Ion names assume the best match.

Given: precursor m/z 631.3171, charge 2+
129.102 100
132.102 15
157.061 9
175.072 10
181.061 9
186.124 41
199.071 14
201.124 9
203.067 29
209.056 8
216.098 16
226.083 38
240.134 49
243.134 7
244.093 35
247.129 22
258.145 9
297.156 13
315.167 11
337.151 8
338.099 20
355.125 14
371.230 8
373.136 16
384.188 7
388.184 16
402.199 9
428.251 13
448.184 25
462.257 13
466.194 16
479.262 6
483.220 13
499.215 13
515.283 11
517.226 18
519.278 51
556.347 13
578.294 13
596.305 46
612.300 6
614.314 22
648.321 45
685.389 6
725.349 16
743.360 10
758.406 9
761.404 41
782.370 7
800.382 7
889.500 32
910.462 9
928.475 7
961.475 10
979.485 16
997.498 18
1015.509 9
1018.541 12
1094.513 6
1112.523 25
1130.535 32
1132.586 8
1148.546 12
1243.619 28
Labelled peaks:
132.102 → y1 +L
247.129 → y2 +D
462.257 → y4 +KS
519.278 → y5 +G
648.321 → y6 +E
761.404 → y7 +I
889.500 → y8 +K
1018.541 → y9 +E
1132.586 → y10 +N
244.093 → b2 +EN
373.136 → b3 +E
614.314 → b5 +KI
743.360 → b6 +E
800.382 → b7 +G
928.475 → b8 +K
1015.509 → b9 +S
1130.535 → b10 +D
226.083 → b2-18
355.125 → b3-18
483.220 → b4-18
596.305 → b5-18
725.349 → b6-18
782.370 → b7-18
910.462 → b8-18
997.498 → b9-18
1112.523 → b10-18
216.098 → a2
175.072 → internal-SD-28
186.124 → internal-GK
203.067 → internal-SD
240.134 → internal-EK-18
243.134 → internal-IE
258.145 → internal-EK
297.156 → internal-EGK-18
315.167 → internal-EGK
371.230 → internal-EKI
388.184 → internal-GKSD
402.199 → internal-EGKS
428.251 → internal-KIEG
Putative peptide: ENEKIEGKSDL
Conf.: 0.99
Alternatives: -
Elemental formula: C52H88N14O22
Monoisotopic mass: 1260.6198 Da
Matched intensity: 67%
Bond coverage: 10 of 10
Organism: Caenorhabditis elegans
Neutral mass: 1260.620 Da
Order not shown by the fragments: none

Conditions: In terms of species, the sample is from Caenorhabditis elegans. Sample details: strain: syp-4::ha(ie29); gfp::cosa-1(meIs8); genotype: HA-tagged SYP-4, GFP-tagged COSA-1; material: meiotic nuclei from germline; time: young adult (48 hours after L1); medium: peptone-enriched nematode growth medium with E. coli OP50; treatment: bait: anti-HA antibody (SYP-4::HA); extract: anti-HA immunoprecipitation, in-gel digestion. Digestion was done with chymotrypsin.